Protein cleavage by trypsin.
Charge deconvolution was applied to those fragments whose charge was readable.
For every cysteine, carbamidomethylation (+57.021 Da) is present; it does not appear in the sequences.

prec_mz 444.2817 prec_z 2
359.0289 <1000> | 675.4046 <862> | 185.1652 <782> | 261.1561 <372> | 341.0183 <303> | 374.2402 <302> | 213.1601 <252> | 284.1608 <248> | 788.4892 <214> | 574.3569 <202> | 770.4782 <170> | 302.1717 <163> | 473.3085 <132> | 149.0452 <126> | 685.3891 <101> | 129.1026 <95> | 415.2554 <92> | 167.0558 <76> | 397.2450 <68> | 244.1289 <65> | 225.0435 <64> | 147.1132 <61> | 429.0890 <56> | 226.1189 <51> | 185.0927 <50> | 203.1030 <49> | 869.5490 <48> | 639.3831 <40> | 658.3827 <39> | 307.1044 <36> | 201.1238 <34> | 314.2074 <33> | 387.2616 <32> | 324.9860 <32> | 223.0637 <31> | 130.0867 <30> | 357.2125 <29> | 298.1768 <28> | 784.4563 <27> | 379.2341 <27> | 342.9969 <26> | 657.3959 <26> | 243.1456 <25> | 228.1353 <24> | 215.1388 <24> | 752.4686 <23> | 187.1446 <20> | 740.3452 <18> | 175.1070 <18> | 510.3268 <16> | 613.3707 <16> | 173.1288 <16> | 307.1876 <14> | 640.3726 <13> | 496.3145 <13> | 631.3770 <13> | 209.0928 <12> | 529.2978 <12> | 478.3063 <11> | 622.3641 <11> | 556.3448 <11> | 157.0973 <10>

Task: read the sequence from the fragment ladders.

The uncharged mass of the precursor at m/z 444.2817 (2+) is 886.549 Da.

y ladder as read from the C-terminus, with water plus a proton (19.018) as the base:
y1 147.1132: +128.0954 = K
y2 261.1561: +114.0429 = N
y3 374.2402: +113.0841 = L/I
y4 473.3085: +99.0683 = V
y5 574.3569: +101.0484 = T
y6 675.4046: +101.0477 = T
y7 788.4892: +113.0846 = L/I
From the last y ion to the whole peptide (MH+): 99.07 = V

b ladder from the N-terminus, baseline proton = 1.007:
b2 213.1601: +212.1528 = a gap (could be L/I + V, in either order)
b3 314.2074: +101.0473 = T
b4 415.2554: +101.0480 = T

The match is the peptide VLTTVINK. Its calculated mass is 886.549 Da. Note that the steps do not separate L from I.

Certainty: firm
Assignments:
mz,ion
129.1026,y1-18
130.0867,y1-17
147.1132,y1
173.1288,int. TV-28
175.1070,int. TT-28
185.0927,int. TT-18
185.1652,a2
187.1446,int. LT-28
201.1238,int. TV
203.1030,int. TT
213.1601,b2
215.1388,int. LT
228.1353,int. IN
243.1456,y2-18
244.1289,y2-17
261.1561,y2
284.1608,int. TTV-18
302.1717,int. TTV
314.2074,b3
357.2125,y3-17
374.2402,y3
387.2616,a4
397.2450,b4-18
415.2554,b4
473.3085,y4
496.3145,b5-18
556.3448,y5-18
574.3569,y5
657.3959,y6-18
658.3827,y6-17
675.4046,y6
770.4782,y7-18
788.4892,y7